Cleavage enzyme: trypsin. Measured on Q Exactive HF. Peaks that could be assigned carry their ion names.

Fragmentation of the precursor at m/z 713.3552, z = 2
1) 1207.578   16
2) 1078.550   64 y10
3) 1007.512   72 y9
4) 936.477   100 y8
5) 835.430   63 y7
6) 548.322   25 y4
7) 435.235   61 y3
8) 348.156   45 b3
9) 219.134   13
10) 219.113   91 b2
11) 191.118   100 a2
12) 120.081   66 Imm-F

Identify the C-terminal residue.
Residue: arginine (R).

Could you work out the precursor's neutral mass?
1424.696 Da, the result of (m/z minus 1.00728) times 2.

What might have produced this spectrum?
AFEAATGTEIPYR
Reliability: 0.99

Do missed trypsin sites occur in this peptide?
Missed cleavages: none.